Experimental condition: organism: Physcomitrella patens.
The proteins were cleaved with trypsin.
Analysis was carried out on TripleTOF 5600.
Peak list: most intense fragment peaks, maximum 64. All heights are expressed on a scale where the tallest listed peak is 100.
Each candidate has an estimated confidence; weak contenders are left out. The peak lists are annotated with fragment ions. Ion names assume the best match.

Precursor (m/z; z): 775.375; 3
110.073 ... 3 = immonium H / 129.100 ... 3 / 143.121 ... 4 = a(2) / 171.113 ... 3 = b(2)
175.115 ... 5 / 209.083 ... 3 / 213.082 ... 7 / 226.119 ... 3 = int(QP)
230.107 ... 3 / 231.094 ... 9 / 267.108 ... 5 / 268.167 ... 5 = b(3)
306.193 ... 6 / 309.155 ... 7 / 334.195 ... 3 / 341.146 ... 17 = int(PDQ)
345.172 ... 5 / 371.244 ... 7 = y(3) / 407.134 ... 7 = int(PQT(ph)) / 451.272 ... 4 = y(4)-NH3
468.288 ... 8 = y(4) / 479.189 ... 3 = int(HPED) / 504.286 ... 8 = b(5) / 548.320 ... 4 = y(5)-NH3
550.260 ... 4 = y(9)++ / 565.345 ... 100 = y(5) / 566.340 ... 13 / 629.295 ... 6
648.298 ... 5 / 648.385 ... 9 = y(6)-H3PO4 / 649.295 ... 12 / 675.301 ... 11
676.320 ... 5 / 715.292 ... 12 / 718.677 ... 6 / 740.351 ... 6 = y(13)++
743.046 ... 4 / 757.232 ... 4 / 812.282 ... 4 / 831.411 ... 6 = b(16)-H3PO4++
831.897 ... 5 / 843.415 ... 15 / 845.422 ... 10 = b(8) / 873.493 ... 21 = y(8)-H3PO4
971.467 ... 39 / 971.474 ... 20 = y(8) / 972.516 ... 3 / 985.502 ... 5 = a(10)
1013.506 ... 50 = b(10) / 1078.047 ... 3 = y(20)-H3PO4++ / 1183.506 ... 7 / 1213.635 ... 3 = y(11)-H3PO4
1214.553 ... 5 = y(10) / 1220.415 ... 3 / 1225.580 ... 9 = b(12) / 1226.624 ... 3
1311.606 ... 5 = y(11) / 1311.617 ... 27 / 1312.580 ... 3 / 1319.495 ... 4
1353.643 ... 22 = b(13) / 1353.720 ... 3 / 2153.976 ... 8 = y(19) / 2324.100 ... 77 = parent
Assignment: AVPVHPEDPAPDQPQT(ph)PPPVR (99%)
Modified residues: phosphorylation on T16 | Molecular formula: C100H155N28O34P | Calculated monoisotopic mass: 2323.0998 Da | Bonds covered: 11 of 20 | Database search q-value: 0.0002 | Neutral mass: 2323.103 Da